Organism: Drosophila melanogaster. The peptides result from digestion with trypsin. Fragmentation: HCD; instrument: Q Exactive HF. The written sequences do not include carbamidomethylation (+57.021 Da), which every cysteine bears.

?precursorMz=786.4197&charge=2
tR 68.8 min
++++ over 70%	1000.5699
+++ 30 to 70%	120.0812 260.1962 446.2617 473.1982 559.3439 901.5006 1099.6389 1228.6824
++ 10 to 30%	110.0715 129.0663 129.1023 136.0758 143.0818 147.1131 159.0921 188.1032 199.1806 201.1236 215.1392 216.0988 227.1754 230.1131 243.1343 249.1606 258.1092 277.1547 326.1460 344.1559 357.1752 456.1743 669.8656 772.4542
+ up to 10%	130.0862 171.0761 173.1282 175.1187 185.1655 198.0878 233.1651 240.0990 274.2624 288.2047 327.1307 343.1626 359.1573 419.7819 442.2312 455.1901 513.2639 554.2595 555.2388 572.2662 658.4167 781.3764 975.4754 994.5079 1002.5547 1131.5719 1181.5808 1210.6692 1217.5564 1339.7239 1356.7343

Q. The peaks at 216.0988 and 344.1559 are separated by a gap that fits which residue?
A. The spacing of 128.0571 matches glutamine (Q), whose residue mass is 128.0586.

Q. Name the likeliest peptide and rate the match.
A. NTQEVVENVIGELK (prob. 99%)

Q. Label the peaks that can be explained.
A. 129.1023 y1-H2O, 130.0862 y1-NH3, 147.1131 y1, 188.1032 a2, 198.0878 b2-H2O, 215.1392 internal EL-CO, 216.0988 b2, 230.1131 internal TQ, 240.0990 internal QE-H2O, 243.1343 internal EL, 258.1092 internal QE, 260.1962 y2, 326.1460 b3-H2O, 327.1307 b3-NH3, 343.1626 internal VEN, 344.1559 b3, 357.1752 internal QEV, 359.1573 internal TQE, 442.2312 internal VVEN, 446.2617 y4, 455.1901 b4-H2O, 456.1743 b4-NH3, 473.1982 b4, 554.2595 b5-H2O, 555.2388 b5-NH3, 559.3439 y5, 572.2662 b5, 658.4167 y6, 669.8656 y12-H2O++, 772.4542 y7, 901.5006 y8, 1000.5699 y9, 1099.6389 y10, 1210.6692 y11-H2O, 1228.6824 y11, 1339.7239 y12-NH3, 1356.7343 y12

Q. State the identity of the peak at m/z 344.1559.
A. m/z 344.1559: b3, the first 3 residues (NTQ), charge 1+.